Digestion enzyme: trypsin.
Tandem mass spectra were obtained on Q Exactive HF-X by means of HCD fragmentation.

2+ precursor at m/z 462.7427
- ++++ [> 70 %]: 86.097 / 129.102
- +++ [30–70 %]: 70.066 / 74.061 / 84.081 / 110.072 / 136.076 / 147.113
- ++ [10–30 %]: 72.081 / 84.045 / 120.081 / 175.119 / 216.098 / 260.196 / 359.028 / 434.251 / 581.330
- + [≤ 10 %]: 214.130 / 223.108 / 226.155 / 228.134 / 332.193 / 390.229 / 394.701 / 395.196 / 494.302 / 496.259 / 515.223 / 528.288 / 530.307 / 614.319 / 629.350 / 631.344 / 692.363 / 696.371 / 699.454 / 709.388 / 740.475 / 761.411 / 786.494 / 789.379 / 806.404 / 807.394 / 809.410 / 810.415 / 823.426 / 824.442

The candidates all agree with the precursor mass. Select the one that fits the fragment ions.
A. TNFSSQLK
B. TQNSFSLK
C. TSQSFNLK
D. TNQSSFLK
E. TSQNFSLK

The answer is D. Matched b and y ions by option: 5 for A, 5 for B, 3 for C, 7 for D and 4 for E.

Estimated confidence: 99%
Fragment assignments:
- a1+, 74.061
- imm. Q-NH3, 84.045
- imm. K-NH3, 84.081
- imm. L/I, 86.097
- imm. F, 120.081
- y1-H2O+, 129.102
- y1+, 147.113
- b2+, 216.098
- y2+, 260.196
- y4+, 494.302
- y5+, 581.330
- y6-NH3+, 692.363
- y6+, 709.388
- y7-NH3+, 806.404
- y7+, 823.426